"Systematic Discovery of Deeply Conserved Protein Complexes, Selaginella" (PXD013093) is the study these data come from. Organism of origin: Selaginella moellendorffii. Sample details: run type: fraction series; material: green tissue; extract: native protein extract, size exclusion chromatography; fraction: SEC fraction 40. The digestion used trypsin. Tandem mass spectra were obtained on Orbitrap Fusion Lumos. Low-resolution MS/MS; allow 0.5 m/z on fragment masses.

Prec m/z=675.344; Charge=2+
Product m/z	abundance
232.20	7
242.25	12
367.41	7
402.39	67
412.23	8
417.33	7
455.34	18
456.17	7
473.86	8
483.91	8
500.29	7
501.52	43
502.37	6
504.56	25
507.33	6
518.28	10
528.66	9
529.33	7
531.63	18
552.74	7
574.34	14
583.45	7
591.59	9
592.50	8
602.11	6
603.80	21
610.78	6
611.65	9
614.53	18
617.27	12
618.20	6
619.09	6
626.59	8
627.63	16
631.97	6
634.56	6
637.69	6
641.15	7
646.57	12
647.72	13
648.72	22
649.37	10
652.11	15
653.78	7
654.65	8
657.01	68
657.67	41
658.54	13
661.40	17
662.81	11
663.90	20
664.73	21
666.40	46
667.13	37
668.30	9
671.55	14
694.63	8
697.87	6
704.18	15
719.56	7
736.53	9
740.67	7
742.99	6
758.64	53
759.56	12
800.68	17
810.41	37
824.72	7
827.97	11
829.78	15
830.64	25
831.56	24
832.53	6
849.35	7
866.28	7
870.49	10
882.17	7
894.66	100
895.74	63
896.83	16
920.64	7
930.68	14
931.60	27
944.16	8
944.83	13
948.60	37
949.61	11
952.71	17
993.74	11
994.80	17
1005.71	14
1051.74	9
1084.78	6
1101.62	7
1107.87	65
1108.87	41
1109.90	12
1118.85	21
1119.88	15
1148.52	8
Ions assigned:
* 402.39 = y4
* 758.64 = y8
* 666.40 = precursor-H2O^2
* 501.52 = y5
* 948.60 = b10
* 931.60 = b10-NH3
* 614.53 = y6
* 661.40 = b7-H2O
* 829.78 = y9
* 671.55 = y7
* 1005.71 = b11
* 574.34 = b6-H2O
* 759.56 = y8 iso1
* 949.61 = b10 iso1
* 736.53 = b8
* 740.67 = y8-H2O
* 1101.62 = b12-NH3
* 232.20 = y2
* 920.64 = a10
* 502.37 = y5 iso1
Top hit: GSFNDASGLVGLGR
Conf.: 0.99
Modified residues: none
Elemental formula: C57H92N18O20
Calculated monoisotopic mass: 1348.6735 Da
Cleavages seen: 8 of 13
Observed mass: 1348.673 Da